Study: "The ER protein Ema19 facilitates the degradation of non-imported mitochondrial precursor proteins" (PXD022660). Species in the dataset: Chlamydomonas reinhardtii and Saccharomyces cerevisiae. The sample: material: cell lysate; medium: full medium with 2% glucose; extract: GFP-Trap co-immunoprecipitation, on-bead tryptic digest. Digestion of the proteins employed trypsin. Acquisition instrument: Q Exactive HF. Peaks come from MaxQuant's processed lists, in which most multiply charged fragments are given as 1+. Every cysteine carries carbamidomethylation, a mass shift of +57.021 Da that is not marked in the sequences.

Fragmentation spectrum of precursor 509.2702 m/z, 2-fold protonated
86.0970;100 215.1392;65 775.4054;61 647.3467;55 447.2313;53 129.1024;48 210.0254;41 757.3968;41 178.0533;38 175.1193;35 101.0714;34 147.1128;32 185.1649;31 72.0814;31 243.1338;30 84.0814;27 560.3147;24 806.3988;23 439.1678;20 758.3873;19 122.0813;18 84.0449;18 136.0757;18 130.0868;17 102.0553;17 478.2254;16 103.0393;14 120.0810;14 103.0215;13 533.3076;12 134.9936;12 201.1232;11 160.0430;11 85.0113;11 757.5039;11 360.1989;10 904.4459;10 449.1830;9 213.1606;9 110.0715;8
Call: LEQSLSNAR
ID confidence: confident, 99%
Not ruled out: none close
Modified residues: none; Error: +0.8 ppm; Source protein: Protein SLA2 (SLA2, P33338); Measured neutral mass: 1016.526 Da
Explained peaks: 84.0449 [Imm-E-H2O] | 86.0970 [Imm-L/I] | 101.0714 [Imm-Q] | 102.0553 [Imm-E] | 175.1193 [y1] | 201.1232 [internal SL] | 215.1392 [a2] | 243.1338 [b2] | 360.1989 [y3] | 447.2313 [y4] | 560.3147 [y5] | 647.3467 [y6] | 757.3968 [y7-H2O] | 775.4054 [y7] | 904.4459 [y8]